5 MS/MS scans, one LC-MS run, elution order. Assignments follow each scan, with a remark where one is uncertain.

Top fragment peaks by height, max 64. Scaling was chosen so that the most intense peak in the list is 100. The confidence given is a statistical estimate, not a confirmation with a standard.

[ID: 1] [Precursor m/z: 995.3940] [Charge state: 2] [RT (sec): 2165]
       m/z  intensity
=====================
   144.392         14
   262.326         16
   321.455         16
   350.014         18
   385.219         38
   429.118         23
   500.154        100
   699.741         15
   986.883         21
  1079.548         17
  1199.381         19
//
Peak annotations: 385.22 = y3, 429.12 = b4, 500.15 = b5, 986.88 = p-NH3++, 1199.38 = b11
Top hit: C(cam)N(-nh3)GNAAC(cam)ESHDKYDHTK
Assignment confidence: very low, 20%
Also possible: C(cam)NGN(-nh3)AAC(cam)ESHDKYDHTK [very low, 20%]
Positional isomers that this scan does not fully resolve.
Precursor neutral mass: 1988.773 Da

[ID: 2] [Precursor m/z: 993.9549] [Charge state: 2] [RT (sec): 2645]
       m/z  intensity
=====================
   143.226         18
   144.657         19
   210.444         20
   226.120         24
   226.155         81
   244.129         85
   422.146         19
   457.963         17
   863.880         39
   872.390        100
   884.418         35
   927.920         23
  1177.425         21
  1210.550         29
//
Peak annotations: 226.12 = b2-H2O, 226.16 = internal PK, 244.13 = b2, 422.15 = y4, 863.88 = y17-NH3++, 872.39 = y17++, 884.42 = b17++, 927.92 = b18++, 1210.55 = b11
Top hit: KDPKPNQEASN(deam)GIANSDSN
Assignment confidence: very low, 35%
Also possible: KDPKPNQEASNGIAN(deam)SDSN [very low, 5%]
Positional isomers that this scan does not fully resolve.
Precursor neutral mass: 1985.895 Da

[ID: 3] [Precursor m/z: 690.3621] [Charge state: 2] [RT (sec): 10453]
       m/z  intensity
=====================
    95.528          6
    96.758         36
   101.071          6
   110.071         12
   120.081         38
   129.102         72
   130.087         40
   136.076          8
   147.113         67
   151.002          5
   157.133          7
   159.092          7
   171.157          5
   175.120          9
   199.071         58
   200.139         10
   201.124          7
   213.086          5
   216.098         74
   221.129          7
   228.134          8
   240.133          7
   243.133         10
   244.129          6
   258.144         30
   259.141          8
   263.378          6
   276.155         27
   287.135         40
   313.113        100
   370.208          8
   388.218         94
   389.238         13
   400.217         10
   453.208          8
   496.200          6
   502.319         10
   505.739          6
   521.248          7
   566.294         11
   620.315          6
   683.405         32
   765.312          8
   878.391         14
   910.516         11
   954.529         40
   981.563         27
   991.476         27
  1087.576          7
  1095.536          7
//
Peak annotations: 110.07 = imm H, 129.10 = y1-H2O, 130.09 = y1-NH3, 147.11 = y1, 199.07 = b2-NH3, 201.12 = internal LS, 216.10 = b2, 243.13 = internal IE, 258.14 = y2-H2O, 276.16 = y2, 313.11 = b3, 389.24 = y3, 453.21 = internal LSDH, 496.20 = b5-NH3, 502.32 = y4, 765.31 = b7, 878.39 = b8, 954.53 = y8, 991.48 = b9
Top hit: TNN(-nh3)LSDHIIIEK
Assignment confidence: medium, 65%
Also possible: TN(-nh3)NLSDHIIIEK [very low, 10%]
Positional isomers that this scan does not fully resolve.
Precursor neutral mass: 1378.710 Da

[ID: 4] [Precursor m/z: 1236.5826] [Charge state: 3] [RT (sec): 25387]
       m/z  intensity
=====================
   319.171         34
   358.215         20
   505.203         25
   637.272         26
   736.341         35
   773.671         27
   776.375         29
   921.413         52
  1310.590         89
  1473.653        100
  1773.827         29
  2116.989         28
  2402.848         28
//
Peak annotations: 319.17 = y3, 637.27 = y6, 736.34 = y7, 921.41 = y9, 1310.59 = y12, 1473.65 = y13
Top hit: SPFVVFDSADLDSAVEGVVDAIYFNQGQVC(cam)SAGSR isolated at M+1
Assignment confidence: low, 60%
Precursor neutral mass: 3706.726 Da (M+1 peak)

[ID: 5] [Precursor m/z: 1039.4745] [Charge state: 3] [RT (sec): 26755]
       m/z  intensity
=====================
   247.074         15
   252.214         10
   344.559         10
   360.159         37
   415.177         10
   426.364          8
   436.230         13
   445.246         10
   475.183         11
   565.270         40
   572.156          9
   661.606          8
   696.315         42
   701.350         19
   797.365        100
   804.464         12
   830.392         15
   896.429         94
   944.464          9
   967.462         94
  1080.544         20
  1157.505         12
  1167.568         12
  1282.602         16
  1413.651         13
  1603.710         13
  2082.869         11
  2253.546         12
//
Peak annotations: 247.07 = b2, 360.16 = b3, 436.23 = y3, 475.18 = internal EVMD, 565.27 = y4, 696.32 = y5, 701.35 = b6, 797.37 = y6, 830.39 = b7, 896.43 = y7, 967.46 = y8, 1080.54 = y9, 1157.51 = b10-H2O, 1167.57 = y10, 1282.60 = y11, 1413.65 = y12, 1603.71 = b14
Top hit: MDLIDLEDETIDAEVMDSLAVTMENFR isolated at M+1
Assignment confidence: high, 99%
Modified residues: none; Calculated monoisotopic mass: 3114.4083 Da; Intensity explained: 84%; Backbone bonds with an ion: 15 of 26; Protein: vesicle-fusing ATPase (TRIADDRAFT_58897, B3S3Z3); Protein positions: 429-455; Precursor neutral mass: 3115.402 Da (M+1 peak)

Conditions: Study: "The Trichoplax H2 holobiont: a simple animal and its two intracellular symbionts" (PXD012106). Sampled organism(s): Trichoplax sp. H2. Sample details: material: whole animals. The protease used was trypsin. Recorded with HCD fragmentation (instrument: Q Exactive).